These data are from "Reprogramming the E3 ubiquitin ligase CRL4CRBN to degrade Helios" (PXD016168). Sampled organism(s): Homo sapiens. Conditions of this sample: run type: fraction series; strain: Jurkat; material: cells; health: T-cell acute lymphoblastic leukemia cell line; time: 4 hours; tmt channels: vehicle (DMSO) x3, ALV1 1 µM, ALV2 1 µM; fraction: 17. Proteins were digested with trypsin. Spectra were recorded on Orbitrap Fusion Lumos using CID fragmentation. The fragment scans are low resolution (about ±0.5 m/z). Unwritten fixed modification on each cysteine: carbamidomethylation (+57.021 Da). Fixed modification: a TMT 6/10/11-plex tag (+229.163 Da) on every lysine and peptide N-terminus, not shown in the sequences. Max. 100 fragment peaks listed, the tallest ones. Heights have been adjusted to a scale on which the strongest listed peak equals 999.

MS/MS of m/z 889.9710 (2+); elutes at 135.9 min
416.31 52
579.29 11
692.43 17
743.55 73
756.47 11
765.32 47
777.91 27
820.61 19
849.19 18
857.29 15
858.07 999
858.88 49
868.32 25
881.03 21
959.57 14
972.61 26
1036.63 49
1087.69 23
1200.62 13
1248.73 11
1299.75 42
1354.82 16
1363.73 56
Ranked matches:
1. M[+15.9949]MALQTDIVDLQR (confidence 0.55)
2. MM[+15.9949]ALQTDIVDLQR (confidence 0.40)
Same sequence; the site is what is uncertain.
Protein: Inhibitor of nuclear factor kappa-B kinase subunit beta (IKBKB, O14920)
Position in protein: 537-549
Taxon: Homo sapiens
Marked peaks (best match):
y3 416.31
b4 692.43
y6 743.55
y7 858.07
y7 13C 858.88
precursor-H2O 2+ 881.03
b7 1036.63
y9 1087.69
b9 1248.73
b10 1363.73